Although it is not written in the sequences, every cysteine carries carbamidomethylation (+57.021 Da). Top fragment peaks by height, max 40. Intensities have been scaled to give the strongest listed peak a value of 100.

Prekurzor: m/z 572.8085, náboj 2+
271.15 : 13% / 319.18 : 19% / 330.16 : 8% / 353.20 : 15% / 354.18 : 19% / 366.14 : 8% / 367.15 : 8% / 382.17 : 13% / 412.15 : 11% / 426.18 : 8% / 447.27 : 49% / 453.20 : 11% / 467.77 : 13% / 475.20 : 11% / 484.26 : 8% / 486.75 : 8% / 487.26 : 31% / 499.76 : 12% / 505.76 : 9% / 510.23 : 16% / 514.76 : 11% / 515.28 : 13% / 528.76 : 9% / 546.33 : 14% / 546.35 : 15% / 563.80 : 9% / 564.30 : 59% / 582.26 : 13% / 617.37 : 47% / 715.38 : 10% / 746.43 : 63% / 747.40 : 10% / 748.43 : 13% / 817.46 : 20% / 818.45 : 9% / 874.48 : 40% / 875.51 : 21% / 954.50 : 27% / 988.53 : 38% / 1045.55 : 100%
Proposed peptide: VGNGAEAVKGSR [confident]
Modifications: none; Molecular formula: C46H81N17O17; Mass error: +2.5 ppm; Precursor neutral mass: 1143.602 Da; Order not shown by the fragments: G10-R12
Explained peaks:
271.15 b3
319.18 y3
382.17 b5-NH3
447.27 y4
510.23 b6-H2O
514.76 y11-NH3(2+)
546.33 y5
563.80 prec-H2O(2+)
564.30 prec-NH3(2+)
582.26 b7-NH3
617.37 y6
746.43 y7
817.46 y8
874.48 y9
988.53 y10
1045.55 y11

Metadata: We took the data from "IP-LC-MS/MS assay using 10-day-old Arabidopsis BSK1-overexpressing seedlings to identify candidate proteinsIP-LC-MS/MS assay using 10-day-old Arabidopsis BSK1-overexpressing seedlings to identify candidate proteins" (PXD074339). The sample analysed here came from Arabidopsis thaliana. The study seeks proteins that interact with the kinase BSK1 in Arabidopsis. Conditions of this sample: material: seedlings; time: 10 days; extract: anti-GFP immunoprecipitation. Cleaved with trypsin. Note that the data were acquired on timsTOF Pro with CID fragmentation.